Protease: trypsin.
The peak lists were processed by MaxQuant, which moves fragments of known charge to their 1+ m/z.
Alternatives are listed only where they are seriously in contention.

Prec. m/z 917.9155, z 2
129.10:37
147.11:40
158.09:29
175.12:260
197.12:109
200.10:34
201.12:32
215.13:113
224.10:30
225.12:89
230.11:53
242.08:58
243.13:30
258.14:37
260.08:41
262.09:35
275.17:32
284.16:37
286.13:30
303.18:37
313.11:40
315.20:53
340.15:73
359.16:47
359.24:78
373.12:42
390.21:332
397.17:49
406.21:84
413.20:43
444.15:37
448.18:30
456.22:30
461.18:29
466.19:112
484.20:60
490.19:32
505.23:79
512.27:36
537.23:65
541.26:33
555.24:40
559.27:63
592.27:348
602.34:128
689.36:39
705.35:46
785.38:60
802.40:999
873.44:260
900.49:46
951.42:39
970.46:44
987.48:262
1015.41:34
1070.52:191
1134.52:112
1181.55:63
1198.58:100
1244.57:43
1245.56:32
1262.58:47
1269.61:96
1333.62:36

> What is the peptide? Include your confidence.
ELDGSAQM[Oxidation]NAPISDSQR, probability 99%

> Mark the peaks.
802.40 is y7, 592.27 is y5, 390.21 is y3, 987.48 is y9, 873.44 is y8, 1070.52 is y10-64, 1134.52 is y10, 1198.58 is y11-64, 1269.61 is y12-64, 225.12 is b2-18, 505.23 is y4, 340.15 is b3-18, 484.20 is b5-18, 785.38 is y7-17, 397.17 is b4-18, 1262.58 is y11, 705.35 is y6, 970.46 is y9-17, 1244.57 is y11-18, 413.20 is int PISD, 555.24 is b6-18, 303.18 is y2, 1333.62 is y12, 262.09 is int M[Oxidation]N, 1015.41 is b10-18, 1245.56 is y11-17, 201.12 is int IS, 243.13 is b2, 461.18 is int AQM[Oxidation]N

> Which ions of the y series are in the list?
y2, y3, y4, y5, y6, y7, y8, y9, y10, y11 and y12.

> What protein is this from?
SFRICE_001684 (SFRICE_001684, A0A2H1V678, Spodoptera frugiperda), residues 188 to 204 (other genes whose proteins hold it: 1).